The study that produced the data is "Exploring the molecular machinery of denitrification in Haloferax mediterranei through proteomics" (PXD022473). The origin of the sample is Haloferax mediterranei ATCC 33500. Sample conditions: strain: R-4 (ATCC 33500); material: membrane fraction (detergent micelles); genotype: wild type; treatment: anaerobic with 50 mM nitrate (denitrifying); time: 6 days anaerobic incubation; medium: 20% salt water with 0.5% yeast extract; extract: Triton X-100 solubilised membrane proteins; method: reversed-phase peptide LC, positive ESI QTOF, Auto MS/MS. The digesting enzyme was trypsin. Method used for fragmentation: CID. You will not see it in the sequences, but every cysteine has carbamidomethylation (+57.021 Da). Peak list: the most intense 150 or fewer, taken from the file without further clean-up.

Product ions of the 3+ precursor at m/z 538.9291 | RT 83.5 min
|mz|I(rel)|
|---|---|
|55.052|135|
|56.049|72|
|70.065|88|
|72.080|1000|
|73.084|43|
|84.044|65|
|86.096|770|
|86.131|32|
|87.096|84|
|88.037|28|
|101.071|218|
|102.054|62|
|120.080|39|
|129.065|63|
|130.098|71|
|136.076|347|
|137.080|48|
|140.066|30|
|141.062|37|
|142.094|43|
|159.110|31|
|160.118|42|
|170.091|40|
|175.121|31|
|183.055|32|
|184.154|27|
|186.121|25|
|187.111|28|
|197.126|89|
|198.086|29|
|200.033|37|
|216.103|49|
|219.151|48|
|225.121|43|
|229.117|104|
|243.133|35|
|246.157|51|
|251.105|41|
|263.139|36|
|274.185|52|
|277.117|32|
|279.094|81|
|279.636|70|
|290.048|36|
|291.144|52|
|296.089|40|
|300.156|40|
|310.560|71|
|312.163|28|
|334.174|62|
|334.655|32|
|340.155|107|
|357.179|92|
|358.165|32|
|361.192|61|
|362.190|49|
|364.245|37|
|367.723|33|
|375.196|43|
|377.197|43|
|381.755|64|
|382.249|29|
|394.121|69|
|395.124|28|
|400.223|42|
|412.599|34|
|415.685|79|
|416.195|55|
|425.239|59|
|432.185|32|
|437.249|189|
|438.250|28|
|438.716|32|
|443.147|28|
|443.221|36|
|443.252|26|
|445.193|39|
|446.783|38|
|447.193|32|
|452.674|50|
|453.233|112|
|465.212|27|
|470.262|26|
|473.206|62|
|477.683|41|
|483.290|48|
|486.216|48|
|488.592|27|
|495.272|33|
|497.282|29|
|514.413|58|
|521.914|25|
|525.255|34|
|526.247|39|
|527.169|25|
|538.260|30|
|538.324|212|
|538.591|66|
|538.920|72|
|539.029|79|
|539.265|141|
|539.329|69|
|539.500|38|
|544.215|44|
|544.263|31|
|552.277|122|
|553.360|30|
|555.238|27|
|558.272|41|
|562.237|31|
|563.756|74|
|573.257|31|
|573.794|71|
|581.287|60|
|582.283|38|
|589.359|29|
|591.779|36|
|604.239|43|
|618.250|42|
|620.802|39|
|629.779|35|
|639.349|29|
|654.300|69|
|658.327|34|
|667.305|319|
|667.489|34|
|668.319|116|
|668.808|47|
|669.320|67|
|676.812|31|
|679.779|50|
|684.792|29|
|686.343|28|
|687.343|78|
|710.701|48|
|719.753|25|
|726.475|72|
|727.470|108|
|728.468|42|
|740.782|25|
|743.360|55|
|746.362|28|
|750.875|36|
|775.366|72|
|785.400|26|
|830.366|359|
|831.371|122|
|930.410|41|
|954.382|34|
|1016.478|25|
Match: EIDLQSVYDDYVR
Probability: 99%
Modifications: none | Elemental formula: C71H107N17O26 | Mass error: +5.0 ppm | Protein's organism: Haloferax mediterranei
Interpreted peaks: 72.080 is imm V | 73.084 is imm V M+1 | 84.044 is imm E-18 | 86.096 is imm L/I | 101.071 is imm Q | 102.054 is a_1 | 136.076 is imm Y | 137.080 is imm Y M+1 | 175.121 is y_1 | 225.121 is b_2-18 | 229.117 is internal-ID | 243.133 is b_2 | 263.139 is internal-VY | 274.185 is y_2 | 340.155 is b_3-18 | 357.179 is internal-DLQ | 358.165 is b_3 | 394.121 is internal-YDD | 395.124 is internal-YDD M+1 | 415.685 is y_6^2 | 437.249 is y_3 | 438.250 is y_3 M+1 | 453.233 is b_4-18 | 465.212 is y_7^2 | 470.262 is internal-IDLQ | 552.277 is y_4 | 563.756 is y_9-18^2 | 581.287 is b_5-18 | 582.283 is b_5-17 | 620.802 is y_10-17^2 | 667.305 is y_5 | 668.319 is b_6-18 | 669.320 is b_6-18 M+1 | 686.343 is b_6 | 743.360 is y_12^2 | 785.400 is b_7 | 830.366 is y_6 | 831.371 is y_6 M+1 | 1016.478 is y_8